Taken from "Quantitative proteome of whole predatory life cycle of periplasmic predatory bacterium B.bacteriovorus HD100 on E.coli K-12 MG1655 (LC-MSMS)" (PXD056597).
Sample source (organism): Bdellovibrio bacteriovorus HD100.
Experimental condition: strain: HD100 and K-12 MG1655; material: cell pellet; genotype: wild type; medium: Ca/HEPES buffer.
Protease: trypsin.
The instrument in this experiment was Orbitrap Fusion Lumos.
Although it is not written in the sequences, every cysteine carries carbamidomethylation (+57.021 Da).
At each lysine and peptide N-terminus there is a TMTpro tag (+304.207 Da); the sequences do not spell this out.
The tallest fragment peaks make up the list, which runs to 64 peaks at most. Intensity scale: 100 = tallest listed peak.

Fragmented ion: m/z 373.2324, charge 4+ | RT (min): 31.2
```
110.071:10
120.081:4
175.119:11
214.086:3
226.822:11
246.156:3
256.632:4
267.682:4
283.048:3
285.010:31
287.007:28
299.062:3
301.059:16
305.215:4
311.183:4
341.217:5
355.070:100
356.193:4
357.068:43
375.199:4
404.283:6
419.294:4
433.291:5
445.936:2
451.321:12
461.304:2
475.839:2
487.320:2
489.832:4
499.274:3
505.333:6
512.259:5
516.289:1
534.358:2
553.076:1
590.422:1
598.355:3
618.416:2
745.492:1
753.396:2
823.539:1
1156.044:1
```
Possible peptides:
1. KGALHEAR 0.90
Mods: only the fixed ones
Formula: C53[13C]14H114N16[15N]4O17
Error: -1.1 ppm
Explained intensity: 15%
Bond coverage: 6 of 7
Precursor neutral mass: 1488.900 Da
Assigned peaks:
175.119,y1
246.156,y2
375.199,y3
512.259,y4
256.632,y4²⁺
753.396,y7
433.291,b3²⁺
489.832,b4²⁺
110.071,Imm-H
305.215,tag ion